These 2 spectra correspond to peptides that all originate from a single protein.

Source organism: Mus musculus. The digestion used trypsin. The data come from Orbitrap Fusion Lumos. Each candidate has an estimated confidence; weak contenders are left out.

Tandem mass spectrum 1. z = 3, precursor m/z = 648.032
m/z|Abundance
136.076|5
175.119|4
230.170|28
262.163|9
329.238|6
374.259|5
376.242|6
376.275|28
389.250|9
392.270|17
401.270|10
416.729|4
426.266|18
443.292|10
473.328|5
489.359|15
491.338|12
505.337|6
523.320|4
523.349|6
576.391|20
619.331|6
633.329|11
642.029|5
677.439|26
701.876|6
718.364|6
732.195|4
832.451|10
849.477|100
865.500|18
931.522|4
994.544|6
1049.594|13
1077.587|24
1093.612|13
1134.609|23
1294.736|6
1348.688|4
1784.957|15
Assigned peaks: y1 +K[TMT6plex] 376.275, y2 +L 489.359, y3 +S 576.391, y4 +T 677.439, y6 +GM 865.500, y7 +E 994.544, y8 +V 1093.612, y11(2+) +PPD 701.876, b2 +[TMT6plex]-GR 443.292, b6 849.477, b8 +VE 1077.587, b9 +G 1134.609, b10(2+) +M 633.329, b2-NH3 426.266, b3-NH3 523.320, b3-NH3(2+) 262.163, b6-NH3 832.451, b6-NH3(2+) 416.729, b7-NH3 931.522, b11-H2O 1348.688, b12-H2O(2+) 718.364, a8 1049.594, precursor-H2O(3+) 642.029, whole tag 230.170
Assignment: [TMT6plex]-GRPPPDVEGMTSLK[TMT6plex], almost certain, 99%

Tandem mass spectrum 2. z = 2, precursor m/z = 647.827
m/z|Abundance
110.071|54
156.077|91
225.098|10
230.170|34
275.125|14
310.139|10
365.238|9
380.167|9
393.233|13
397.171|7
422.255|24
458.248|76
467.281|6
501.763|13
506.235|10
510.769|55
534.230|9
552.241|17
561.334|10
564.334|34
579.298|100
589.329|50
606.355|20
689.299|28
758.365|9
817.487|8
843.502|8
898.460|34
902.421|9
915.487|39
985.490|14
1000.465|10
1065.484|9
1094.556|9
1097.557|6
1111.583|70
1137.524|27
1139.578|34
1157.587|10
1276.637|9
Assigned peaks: y1 +H 156.077, y3 +SH 380.167, y6 +PPD 689.299, y8 +GR 902.421, b1 +[TMT6plex]-Y 393.233, b3 +GR 606.355, b6 +PPD 915.487, b6(2+) 458.248, b7(2+) +S 501.763, b8 +H 1139.578, y2-H2O 275.125, b3-NH3 589.329, b6-NH3 898.460, b7-NH3 985.490, a1 365.238, a2 422.255, a8 1111.583, int(SH) 225.098, int(PPD) 310.139, int(PPDS) 397.171, int(PPDSH) 534.230, immonium H 110.071, whole tag 230.170
Assignment: [TMT6plex]-YGRPPDSHH, almost certain, 98%

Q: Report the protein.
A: Serine/arginine-rich splicing factor 2 (Srsf2, Q62093).

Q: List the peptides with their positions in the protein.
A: GRPPPDVEGMTSLK (4-17), YGRPPDSHH (92-100).

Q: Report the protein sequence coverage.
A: covered=23; length=221 residues; coverage=10%